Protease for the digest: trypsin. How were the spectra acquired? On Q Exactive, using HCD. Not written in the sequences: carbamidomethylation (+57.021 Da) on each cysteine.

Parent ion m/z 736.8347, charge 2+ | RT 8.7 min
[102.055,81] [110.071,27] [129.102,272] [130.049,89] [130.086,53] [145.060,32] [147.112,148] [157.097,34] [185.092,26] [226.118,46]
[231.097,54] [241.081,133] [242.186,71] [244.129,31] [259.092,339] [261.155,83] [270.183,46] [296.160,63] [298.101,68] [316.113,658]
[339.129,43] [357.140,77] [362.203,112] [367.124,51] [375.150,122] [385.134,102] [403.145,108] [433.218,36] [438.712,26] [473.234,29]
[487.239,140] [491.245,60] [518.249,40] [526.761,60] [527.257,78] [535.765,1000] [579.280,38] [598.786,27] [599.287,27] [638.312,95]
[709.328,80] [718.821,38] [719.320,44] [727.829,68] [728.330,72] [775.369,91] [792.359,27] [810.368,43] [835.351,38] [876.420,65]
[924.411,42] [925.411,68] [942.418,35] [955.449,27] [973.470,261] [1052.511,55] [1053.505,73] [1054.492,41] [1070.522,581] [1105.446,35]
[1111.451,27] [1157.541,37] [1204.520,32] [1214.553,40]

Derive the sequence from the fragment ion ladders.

Precursor m/z = 736.8347, charge = 2+, neutral mass = 1471.655 Da.

y series, C-terminal end first, starting from the mass of water plus a proton (19.018):
y1 147.112: +128.094 = K
y2 261.155: +114.043 = N
y3 362.203: +101.048 = T
y4 491.245: +129.042 = E
y5 638.312: +147.067 = F
y6 775.369: +137.057 = H
y7 876.420: +101.051 = T
y8 973.470: +97.050 = P
y9 1070.522: +97.052 = P
Interval from the last y ion to the full peptide (MH+): 402.14 = an unresolved gap

b ladder as read from the N-terminus, with a proton (1.007) as the base:
b1 130.049: +129.042 = possibly E
b2 259.092: +129.043 = E
b3 316.113: +57.021 = G
b4 403.145: +87.032 = S
b? 835.351: +432.206 = an unresolved gap

What the steps support is {129.042}EGSPPTHFETNK; they leave the rest open.

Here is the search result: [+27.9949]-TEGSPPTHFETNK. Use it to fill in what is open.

The gap of 129.042 is [+27.9949]-T, calculated 129.043.
Total: 1471.658 Da calculated, 1471.655 Da from the precursor.

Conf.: highly likely
Annotation:
a1: 102.06
imm(H): 110.07
y1-H2O: 129.10
b1: 130.05
y1-NH3: 130.09
internal-GS: 145.06
y1: 147.11
internal-SP-CO: 157.10
internal-SP: 185.09
a2: 231.10
b2-H2O: 241.08
y2-NH3: 244.13
b2: 259.09
y2: 261.16
internal-PPT: 296.16
b3-H2O: 298.10
b3: 316.11
y3: 362.20
a4: 375.15
b4-H2O: 385.13
b4: 403.15
internal-PPTH: 433.22
y7++: 438.71
y4-H2O: 473.23
y8++: 487.24
y4: 491.25
y9-H2O++: 526.76
y9-NH3++: 527.26
y9++: 535.77
y10++: 579.28
y11-H2O++: 598.79
y11-H2O++ isotope: 599.29
y5: 638.31
internal-PPTHFE: 709.33
p-H2O++: 727.83
p-H2O++ isotope: 728.33
y6: 775.37
b8: 835.35
y7: 876.42
y8: 973.47
y9-H2O: 1052.51
y9-NH3: 1053.51
y9: 1070.52